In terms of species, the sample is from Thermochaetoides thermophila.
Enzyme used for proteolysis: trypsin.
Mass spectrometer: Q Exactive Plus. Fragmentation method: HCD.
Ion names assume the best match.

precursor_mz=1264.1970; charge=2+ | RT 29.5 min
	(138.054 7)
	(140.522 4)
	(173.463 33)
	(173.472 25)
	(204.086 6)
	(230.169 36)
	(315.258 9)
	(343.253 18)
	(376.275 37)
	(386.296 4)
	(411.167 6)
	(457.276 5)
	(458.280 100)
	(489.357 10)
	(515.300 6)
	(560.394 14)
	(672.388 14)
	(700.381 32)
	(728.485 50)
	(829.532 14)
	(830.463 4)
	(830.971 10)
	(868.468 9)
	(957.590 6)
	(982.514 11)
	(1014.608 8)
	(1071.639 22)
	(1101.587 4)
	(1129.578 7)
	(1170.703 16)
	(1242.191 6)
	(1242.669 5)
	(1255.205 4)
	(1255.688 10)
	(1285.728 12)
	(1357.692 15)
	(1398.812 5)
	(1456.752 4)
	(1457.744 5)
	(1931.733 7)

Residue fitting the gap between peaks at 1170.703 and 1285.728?
A gap of 115.025 fits aspartate (D), residue mass 115.027.

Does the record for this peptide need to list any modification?
Yes, as follows: a TMT 6/10/11-plex tag on the N-terminus, deamidation on N2 and a TMT 6/10/11-plex tag on K22.

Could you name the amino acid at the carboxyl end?
Lysine, i.e. K.

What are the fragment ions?
y1 +K[TMT6plex] at 376.28, y2 +I at 489.36, y3 +A at 560.39, y5 +PA at 728.49, y6 +T at 829.53, y8 +GA at 957.59, y9 +G at 1014.61, y10 +G at 1071.64, y11 +V at 1170.70, y12 +D at 1285.73, y13 +L at 1398.81, y15²⁺ +NF at 830.46, b1 +[TMT6plex]-L at 343.25, b2 +N[Deamidated] at 458.28, b3 +G at 515.30, b5 +GQ at 700.38, b7 +PA at 868.47, b8 +N at 982.51, b9 +F at 1129.58, b10 +L at 1242.67, b11 +D at 1357.69, b12 +V at 1456.75, a1 at 315.26, a5 at 672.39, a9 at 1101.59, p-NH3²⁺ at 1255.69, tag ion at 230.17, b12+i at 1457.74

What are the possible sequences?
[TMT6plex]-LN[Deamidated]GGQPANFLDVGGGATPAAIK[TMT6plex]
Estimated confidence: 0.99